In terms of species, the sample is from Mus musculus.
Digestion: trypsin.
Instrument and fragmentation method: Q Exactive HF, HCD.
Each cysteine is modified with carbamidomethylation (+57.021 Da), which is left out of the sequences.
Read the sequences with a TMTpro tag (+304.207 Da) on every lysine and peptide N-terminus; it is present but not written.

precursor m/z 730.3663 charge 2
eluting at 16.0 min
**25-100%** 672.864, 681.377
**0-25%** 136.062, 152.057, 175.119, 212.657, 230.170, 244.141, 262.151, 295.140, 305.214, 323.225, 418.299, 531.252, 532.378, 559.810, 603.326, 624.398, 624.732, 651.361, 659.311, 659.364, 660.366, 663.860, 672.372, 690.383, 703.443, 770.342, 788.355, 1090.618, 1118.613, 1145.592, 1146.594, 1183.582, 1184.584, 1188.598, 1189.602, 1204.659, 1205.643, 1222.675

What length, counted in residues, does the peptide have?
Peptide length = 9 residues.

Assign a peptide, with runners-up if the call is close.
* LREQGTES(+79.97)R: 98%

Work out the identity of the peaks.
175.119 [y1], 418.299 [b1], 703.443 [b3], 1118.613 [b7], 559.810 [b7 2+], 244.141 [y2-H3PO4], 531.252 [y5-H3PO4], 659.311 [y6-H3PO4], 788.355 [y7-H3PO4], 1090.618 [a7], 681.377 [precursor-H3PO4 2+], 305.214 [intact tag]